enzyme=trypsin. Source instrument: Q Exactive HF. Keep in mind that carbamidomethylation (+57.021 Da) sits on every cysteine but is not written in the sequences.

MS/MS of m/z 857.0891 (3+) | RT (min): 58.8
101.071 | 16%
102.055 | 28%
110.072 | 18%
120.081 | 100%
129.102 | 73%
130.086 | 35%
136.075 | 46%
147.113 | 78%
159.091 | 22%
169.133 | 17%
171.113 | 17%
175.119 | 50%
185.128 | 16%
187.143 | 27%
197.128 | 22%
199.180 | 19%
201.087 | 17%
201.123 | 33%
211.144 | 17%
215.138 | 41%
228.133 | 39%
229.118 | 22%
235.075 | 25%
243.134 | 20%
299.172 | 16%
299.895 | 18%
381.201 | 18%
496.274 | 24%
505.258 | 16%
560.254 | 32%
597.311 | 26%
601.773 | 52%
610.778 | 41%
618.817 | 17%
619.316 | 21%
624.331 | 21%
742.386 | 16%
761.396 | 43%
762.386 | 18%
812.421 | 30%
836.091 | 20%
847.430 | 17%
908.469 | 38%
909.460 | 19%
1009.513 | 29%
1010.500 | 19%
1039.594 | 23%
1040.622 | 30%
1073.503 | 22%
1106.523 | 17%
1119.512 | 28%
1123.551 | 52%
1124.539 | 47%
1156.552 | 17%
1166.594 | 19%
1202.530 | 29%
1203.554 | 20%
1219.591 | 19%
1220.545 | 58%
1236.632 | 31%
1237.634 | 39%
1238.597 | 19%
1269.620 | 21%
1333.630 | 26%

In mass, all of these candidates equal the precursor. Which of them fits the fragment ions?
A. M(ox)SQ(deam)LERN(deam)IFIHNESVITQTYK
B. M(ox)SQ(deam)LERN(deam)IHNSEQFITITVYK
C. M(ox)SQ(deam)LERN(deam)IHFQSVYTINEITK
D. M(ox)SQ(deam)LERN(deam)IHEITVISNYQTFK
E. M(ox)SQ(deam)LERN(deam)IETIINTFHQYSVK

Choose E, M(ox)SQ(deam)LERN(deam)IETIINTFHQYSVK.

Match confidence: 90%
Fragment ions:
- 101.071: Imm-Q
- 102.055: Imm-E
- 110.072: Imm-H
- 120.081: Imm-F
- 129.102: y1-H2O
- 130.086: y1-NH3
- 136.075: Imm-Y
- 147.113: y1
- 187.143: internal TI-CO
- 197.128: internal TI-H2O
- 201.123: internal N(deam)I-CO
- 215.138: internal TI
- 228.133: internal IN
- 229.118: internal N(deam)I
- 235.075: b2
- 243.134: internal Q(deam)L
- 381.201: y6 2+
- 496.274: y4
- 505.258: y8 2+
- 560.254: b9 2+
- 601.773: b10-H2O 2+
- 610.778: b10 2+
- 618.817: y10 2+
- 619.316: y10 2+ isotope
- 624.331: y5
- 761.396: y6
- 908.469: y7
- 1009.513: y8
- 1106.523: y9-NH3
- 1119.512: b9
- 1123.551: y9
- 1156.552: b10-CH4SO
- 1202.530: b10-H2O
- 1203.554: b20-NH3 2+
- 1220.545: b10
- 1236.632: y10
- 1237.634: y10 isotope
- 1333.630: b11